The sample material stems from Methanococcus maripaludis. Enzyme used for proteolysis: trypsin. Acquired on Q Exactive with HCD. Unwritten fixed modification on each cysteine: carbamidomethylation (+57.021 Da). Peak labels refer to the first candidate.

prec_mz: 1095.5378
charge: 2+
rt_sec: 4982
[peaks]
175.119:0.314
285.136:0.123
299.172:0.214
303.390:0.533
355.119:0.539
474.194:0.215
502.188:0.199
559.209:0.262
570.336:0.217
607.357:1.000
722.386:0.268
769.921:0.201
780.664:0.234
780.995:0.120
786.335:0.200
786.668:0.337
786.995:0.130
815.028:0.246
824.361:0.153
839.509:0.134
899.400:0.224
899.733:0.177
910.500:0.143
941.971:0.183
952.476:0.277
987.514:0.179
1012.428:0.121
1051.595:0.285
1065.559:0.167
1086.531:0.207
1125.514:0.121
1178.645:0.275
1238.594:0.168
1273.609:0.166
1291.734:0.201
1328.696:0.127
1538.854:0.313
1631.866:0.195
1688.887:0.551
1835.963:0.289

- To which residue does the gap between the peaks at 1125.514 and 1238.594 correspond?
  gap=113.080; residue=leucine or isoleucine (L/I); residue mass=113.084

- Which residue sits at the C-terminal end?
  Arginine, written R.

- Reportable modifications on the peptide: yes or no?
  Yes, it has deamidation on N14.

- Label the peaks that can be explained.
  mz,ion
175.12,y1 +R
607.36,y5
722.39,y6 +N(+0.98)
952.48,y8 +TE
1065.56,y9 +I
1178.65,y10 +L
1291.73,y11 +I
1631.87,y14 +PQD
1688.89,y15 +G
1835.96,y16 +F
355.12,b3 +CGH
502.19,b4 +F
559.21,b5 +G
1012.43,b9
1125.51,b10 +L
1238.59,b11 +I
474.19,a4
1086.53,precursor-H2O^2
285.14,int. HF

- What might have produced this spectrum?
  CGHFGPQDILITEN(+0.98)GIYVR (confidence 99%)